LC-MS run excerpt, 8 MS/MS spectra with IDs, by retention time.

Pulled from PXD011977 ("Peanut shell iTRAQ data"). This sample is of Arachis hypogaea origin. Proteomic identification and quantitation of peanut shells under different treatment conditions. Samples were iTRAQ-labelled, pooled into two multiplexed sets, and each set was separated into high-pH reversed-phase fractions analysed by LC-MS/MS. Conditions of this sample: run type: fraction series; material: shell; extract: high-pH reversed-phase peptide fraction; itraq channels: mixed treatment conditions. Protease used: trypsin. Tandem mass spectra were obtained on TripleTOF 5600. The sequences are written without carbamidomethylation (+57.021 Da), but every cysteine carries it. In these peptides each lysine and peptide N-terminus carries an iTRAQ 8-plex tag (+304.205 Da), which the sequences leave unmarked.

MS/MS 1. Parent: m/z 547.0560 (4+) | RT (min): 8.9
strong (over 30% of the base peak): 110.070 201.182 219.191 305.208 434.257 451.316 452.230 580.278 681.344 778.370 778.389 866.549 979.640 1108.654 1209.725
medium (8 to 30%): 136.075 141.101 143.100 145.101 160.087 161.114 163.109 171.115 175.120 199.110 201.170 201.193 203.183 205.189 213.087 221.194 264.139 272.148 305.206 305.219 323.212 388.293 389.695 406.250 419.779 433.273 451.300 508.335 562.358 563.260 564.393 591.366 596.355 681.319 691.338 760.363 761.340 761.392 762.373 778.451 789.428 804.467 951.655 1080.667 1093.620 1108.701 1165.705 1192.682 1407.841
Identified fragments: 175.120 y1 +R, 452.230 y3 +YN, 580.278 y4 +Q, 681.344 y5 +T, 778.389 y6 +P, 389.695 y6^2, 434.257 b1 +E, 866.549 b2 +K, 979.640 b3 +I, 1108.701 b4 +E, 1209.725 b5 +T, 1407.841 b7 +PT, 563.260 y4-NH3, 760.363 y6-H2O, 1192.682 b5-NH3, 596.355 b5-H2O^2, 951.655 a3, 136.075 imm Y
Ranking:
* EKIETPTPTQYNR 0.99

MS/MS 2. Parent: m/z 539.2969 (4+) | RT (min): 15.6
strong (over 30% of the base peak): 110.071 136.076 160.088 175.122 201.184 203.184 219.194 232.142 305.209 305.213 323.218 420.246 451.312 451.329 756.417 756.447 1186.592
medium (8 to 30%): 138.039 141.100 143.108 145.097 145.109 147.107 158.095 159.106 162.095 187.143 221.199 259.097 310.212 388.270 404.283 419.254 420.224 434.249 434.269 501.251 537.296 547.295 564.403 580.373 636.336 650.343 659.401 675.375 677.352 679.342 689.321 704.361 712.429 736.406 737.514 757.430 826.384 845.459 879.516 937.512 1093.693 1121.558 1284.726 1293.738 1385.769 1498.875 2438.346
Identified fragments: 175.122 y1 +R, 756.447 y7, 404.283 b1 +V, 736.406 b4 +M(+15.99)QG, 501.251 b7^2 +HAG, 1186.592 b9 +AN, 650.343 b10^2 +L, 158.095 y1-NH3, 419.254 y8-H2O^2, 845.459 b14-H2O^2, 110.071 imm H, 305.213 tag ion
Ranking:
* VM(+15.99)QGHAGANLVPLVASNR 0.90

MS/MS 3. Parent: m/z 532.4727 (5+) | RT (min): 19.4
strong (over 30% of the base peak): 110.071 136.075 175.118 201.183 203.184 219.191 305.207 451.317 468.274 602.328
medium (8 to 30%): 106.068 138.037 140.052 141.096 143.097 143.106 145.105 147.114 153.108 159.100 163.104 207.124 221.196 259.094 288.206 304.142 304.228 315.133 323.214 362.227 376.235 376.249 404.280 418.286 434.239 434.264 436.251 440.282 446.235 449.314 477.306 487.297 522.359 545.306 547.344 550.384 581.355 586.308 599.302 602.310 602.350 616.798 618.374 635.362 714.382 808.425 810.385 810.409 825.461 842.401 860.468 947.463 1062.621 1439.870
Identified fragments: 175.118 y1 +R, 487.297 y4 +AQL, 602.328 y5 +D, 468.274 b1 +Y, 810.409 b4 +MPN, 947.463 b5 +H, 616.798 b8-H2O^2, 440.282 a1, 110.071 imm H, 136.075 imm Y
Ranking:
* YMPNHAMTPHISGTTIDAQLR 0.90

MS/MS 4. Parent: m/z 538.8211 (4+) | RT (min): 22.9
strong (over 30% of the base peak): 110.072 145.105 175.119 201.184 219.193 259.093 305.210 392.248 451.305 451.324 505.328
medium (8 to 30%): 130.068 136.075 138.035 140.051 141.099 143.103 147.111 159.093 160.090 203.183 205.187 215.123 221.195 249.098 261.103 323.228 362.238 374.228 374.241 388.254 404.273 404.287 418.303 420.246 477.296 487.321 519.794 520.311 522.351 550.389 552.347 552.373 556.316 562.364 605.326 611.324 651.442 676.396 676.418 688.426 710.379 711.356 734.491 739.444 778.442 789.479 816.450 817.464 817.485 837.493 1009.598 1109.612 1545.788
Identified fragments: 451.324 y1 +K, 552.373 y2 +T, 651.442 y3 +V, 505.328 b2 +TV, 739.444 b4 +PH, 519.794 b7^2 +LAD, 1109.612 b8 +A, 388.254 y5-H2O^2, 487.321 b2-H2O, 110.072 imm H
Ranking:
* TVPHLADAIHAAVTK 0.99

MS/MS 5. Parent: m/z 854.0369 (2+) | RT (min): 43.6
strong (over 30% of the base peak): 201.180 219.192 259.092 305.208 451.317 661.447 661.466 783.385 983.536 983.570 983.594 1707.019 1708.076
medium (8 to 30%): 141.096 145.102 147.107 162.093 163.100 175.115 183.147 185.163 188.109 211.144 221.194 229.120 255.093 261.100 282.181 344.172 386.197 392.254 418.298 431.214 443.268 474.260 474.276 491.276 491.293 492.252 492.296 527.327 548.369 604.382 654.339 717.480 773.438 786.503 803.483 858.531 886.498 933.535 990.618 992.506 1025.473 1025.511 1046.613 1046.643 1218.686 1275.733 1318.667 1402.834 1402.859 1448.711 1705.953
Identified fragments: 451.317 y1 +K, 661.447 y3 +PL, 990.618 y6 +SEI, 491.293 b1 +W, 604.382 b2 +L, 933.535 b5 +ISE, 1046.613 b6 +I
Ranking:
* WLISEIPLK 0.90

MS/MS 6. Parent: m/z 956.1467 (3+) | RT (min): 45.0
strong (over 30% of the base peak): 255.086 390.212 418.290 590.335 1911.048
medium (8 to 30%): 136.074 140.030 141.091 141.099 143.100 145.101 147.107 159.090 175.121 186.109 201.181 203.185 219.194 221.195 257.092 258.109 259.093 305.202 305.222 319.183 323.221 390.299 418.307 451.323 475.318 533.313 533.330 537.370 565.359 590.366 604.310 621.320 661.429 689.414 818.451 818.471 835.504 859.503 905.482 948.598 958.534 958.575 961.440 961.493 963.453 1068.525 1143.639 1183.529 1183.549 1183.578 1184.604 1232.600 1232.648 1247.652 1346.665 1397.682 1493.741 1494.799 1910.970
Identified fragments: 175.121 y1 +R, 621.320 y5, 1232.600 y11, 418.290 b1 +I, 475.318 b2 +G, 590.335 b3 +D, 958.534 b7, 1143.639 b9 +GQ, 390.299 a1, 159.090 imm W
Ranking:
* IGDPTAVGQEQFSPSSPGWPAFMR 0.90
Probable second peptide in the scan: LFVGNLPFDVDSQR [z=2] - 390.212 y3, 835.504 b5, 963.453 y8, 1346.665 y12, 1493.741 y13

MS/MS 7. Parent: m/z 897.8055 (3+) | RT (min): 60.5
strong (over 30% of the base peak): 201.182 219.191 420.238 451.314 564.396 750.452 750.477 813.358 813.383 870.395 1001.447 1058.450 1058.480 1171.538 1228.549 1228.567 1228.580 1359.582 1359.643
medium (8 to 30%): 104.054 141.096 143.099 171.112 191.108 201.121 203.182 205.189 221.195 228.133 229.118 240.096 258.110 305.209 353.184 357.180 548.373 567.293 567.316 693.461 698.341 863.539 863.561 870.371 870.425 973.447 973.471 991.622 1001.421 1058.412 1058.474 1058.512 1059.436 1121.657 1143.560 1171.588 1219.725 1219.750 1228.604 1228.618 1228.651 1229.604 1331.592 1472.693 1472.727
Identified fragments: 451.314 y1 +K, 564.396 y2 +L, 750.477 y4 +GE, 863.561 y5 +L, 991.622 y6 +Q, 1219.725 y8 +VE, 420.238 b1 +D, 567.316 b2 +F, 698.341 b3 +M, 813.383 b4 +D, 870.395 b5 +G, 1001.447 b6 +M, 1058.450 b7 +G, 1171.538 b8 +L, 1228.567 b9 +G, 1359.582 b10 +M, 1472.693 b11 +I, 973.447 a6, 171.112 internal-GL, 228.133 internal-GLG, 229.118 internal-VE, 258.110 internal-EQ, 357.180 internal-VEQ, 104.054 imm M
Ranking:
* DFMDGMGLGMIVEQLGELK 0.99

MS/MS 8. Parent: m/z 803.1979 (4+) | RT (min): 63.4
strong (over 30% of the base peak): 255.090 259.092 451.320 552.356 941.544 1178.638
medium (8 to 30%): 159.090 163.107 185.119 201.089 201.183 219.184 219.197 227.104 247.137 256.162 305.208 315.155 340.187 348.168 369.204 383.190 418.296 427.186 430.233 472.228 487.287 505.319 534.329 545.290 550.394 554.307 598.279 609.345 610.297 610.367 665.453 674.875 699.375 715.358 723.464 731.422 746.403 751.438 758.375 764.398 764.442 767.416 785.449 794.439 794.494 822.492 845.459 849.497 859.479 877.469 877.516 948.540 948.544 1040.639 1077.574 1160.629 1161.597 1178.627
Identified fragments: 451.320 y1 +K, 552.356 y2 +T, 665.453 y3 +L, 794.494 y4 +E, 941.544 y5 +F, 1040.639 y6 +V, 505.319 b2 +SI, 764.398 b5 +GDS, 948.540 b7 +IA, 1077.574 b8 +E, 1178.627 b9 +T, 731.422 y10-NH3^2, 746.403 b5-H2O, 859.479 b6-H2O, 1160.629 b9-H2O, 340.187 internal-PEI
Ranking:
* SIGDSIAETIGVVANPEIVVFELTK 0.90